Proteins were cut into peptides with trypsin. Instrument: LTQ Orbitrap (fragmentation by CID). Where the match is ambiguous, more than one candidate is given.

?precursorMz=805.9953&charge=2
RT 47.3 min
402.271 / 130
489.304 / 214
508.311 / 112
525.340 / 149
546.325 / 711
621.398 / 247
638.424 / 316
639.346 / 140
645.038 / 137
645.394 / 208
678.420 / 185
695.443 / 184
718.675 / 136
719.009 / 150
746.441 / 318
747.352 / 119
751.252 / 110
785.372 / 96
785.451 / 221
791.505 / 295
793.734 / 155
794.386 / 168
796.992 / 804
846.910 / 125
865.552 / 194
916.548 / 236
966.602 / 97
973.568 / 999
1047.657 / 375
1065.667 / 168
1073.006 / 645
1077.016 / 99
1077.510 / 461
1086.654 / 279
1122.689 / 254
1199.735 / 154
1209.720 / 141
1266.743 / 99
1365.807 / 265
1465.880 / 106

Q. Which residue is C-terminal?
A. Lysine [K].

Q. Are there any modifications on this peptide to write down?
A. No, nothing to report.

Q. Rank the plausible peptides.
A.
* LNIALLGLGTVGSGVVK | 0.99

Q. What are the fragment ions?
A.
402.27: y4+
489.30: y5+
546.33: y6+
645.39: y7+
746.44: y8+
916.55: y10+
973.57: y11+
1086.65: y12+
1199.74: y13+
525.34: b5+
638.42: b6+
695.44: b7+
865.55: b9+
966.60: b10+
1065.67: b11+
1122.69: b12+
1209.72: b13+
1266.74: b14+
1365.81: b15+
785.45: y9-H2O+
508.31: b5-NH3+
621.40: b6-NH3+
678.42: b7-NH3+
791.51: b8-NH3+
1047.66: b11-H2O+
796.99: precursor-H2O++

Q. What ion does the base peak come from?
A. Ion: y11+. m/z: 973.568. Corresponds to the last 11 residues (GLGTVGSGVVK), charge 1+.

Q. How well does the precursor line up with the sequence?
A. theoretical_mz=805.9956; error=-0.4 ppm.

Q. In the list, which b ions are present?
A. b5, b6, b7, b9, b10, b11, b12, b13, b14 and b15.

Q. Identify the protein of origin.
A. Homoserine dehydrogenase (QU38_13000, A0AA40MI64), residues 4 to 20 (shared; other genes: 7).